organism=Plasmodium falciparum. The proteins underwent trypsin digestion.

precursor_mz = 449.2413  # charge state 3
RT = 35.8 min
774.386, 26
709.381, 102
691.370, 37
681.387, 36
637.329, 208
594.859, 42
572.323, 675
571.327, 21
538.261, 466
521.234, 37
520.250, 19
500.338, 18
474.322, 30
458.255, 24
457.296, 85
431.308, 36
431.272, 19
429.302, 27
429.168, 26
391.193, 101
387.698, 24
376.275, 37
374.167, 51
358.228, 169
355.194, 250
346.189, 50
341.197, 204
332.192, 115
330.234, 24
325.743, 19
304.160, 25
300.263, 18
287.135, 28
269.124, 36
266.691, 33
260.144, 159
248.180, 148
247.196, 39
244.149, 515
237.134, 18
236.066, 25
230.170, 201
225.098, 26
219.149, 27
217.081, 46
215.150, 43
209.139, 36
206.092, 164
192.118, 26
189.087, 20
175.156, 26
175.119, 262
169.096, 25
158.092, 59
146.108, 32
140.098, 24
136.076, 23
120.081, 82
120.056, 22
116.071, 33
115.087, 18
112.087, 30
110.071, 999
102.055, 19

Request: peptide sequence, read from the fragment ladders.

The precursor appears at m/z 449.2413 with charge 3+; its neutral mass is 1344.702 Da.

From the C-terminus, the y series, with water plus one proton (19.018) as its origin:
y1 175.119: +156.101 = R
y2 304.160: +129.041 = E
y3 391.193: +87.033 = S
y4 538.261: +147.068 = F
y5 637.329: +99.068 = V
y6 774.386: +137.057 = H
The gap from the last y ion to the whole peptide (MH+) is 571.32, which corresponds to an unassigned stretch

Start at 1.007 (a proton) and follow the b series from the N-terminus:
b1 358.228: +357.221 = Q with the terminal +229.16
b2 457.296: +99.068 = V
b3 572.323: +115.027 = D
b4 709.381: +137.058 = H

It matches [TMT6plex]-QVDHVFSER, which is 1344.699 Da by calculation.

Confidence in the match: confident
Interpreted peaks:
E immonium	102.06
H immonium	110.07
R-NH3 immonium	112.09
F immonium	120.08
y1-NH3	158.09
y1	175.12
internal-SE-CO	189.09
internal-HV-CO	209.14
internal-SE	217.08
whole tag	230.17
internal-HV	237.13
y2-NH3	287.14
y2	304.16
a1	330.23
b4-H2O^2	346.19
b4^2	355.19
b1	358.23
y3-NH3	374.17
y6^2	387.70
y3	391.19
a2	429.30
b2	457.30
y4-H2O	520.25
y4-NH3	521.23
y4	538.26
b3	572.32
y5	637.33
a4	681.39
b4-H2O	691.37
b4	709.38
y6	774.39